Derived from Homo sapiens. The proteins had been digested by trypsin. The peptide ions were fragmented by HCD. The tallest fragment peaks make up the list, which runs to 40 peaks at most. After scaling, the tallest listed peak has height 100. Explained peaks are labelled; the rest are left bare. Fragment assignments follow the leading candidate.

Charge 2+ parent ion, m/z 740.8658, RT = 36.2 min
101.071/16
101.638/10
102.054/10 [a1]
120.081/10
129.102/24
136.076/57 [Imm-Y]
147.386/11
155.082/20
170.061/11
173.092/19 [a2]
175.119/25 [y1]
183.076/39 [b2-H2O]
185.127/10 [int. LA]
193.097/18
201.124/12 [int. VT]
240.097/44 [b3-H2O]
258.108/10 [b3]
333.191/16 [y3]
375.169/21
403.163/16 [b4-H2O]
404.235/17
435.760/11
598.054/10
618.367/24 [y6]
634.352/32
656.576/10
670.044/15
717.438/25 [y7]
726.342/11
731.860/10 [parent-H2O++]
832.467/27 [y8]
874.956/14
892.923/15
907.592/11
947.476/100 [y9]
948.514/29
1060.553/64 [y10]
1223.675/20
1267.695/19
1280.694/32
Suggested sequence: (+42.01)-SAGYLDDVTLASAR
Estimated probability: 99%
Chemical formula: C63H101N17O24; Intensity explained: 57%; Taxon: Homo sapiens; Residues whose order the peaks leave open: S1-G3, T9-A11, S12-A13